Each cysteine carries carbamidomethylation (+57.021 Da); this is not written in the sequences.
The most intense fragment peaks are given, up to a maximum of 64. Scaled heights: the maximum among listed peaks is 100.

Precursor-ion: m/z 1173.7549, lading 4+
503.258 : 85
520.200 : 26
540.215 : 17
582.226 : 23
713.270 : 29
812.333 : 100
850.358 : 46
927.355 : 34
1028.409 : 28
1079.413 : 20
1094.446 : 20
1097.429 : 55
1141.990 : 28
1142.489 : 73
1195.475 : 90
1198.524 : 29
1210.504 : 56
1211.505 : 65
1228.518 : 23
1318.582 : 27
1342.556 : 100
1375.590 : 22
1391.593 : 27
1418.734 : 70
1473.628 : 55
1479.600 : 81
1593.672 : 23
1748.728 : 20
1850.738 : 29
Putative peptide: SNHNEMVDTSIFENEYEQELFDAVEELHFTEDMTDNVDR, probability 0.90
Modifications: none
Chemical formula: C199H291N51O77S2
Calculated monoisotopic mass: 4690.9864 Da
Error: +0.9 ppm
Share of listed intensity explained: 82%
Cleavages seen: 16 of 38
Taxon: Streptococcus mutans
Ions assigned:
ion	m/z
y4	503.258
y7	850.358
y9	1094.446
y10	1195.475
y11	1342.556
y12	1479.600
y19++	1141.990
y20++	1198.524
y23++	1391.593
b5	582.226
b6	713.270
b7	812.333
b8	927.355
b9	1028.409
b11	1228.518
b12	1375.590
y22-NH3++	1318.582
b10-H2O	1097.429
b11-H2O	1210.504
b11-NH3	1211.505
FENE internal	520.200
y19++ iso1	1142.489

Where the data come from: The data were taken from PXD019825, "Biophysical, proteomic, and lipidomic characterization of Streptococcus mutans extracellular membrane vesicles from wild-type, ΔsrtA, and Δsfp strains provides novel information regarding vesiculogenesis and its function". The origin of the sample is Streptococcus mutans serotype C. Experimental condition: material: cytoplasmic membrane; medium: Terleckyj defined medium; genotype: sfp deletion. Protein cleavage by trypsin. Acquisition instrument: Q Exactive HF.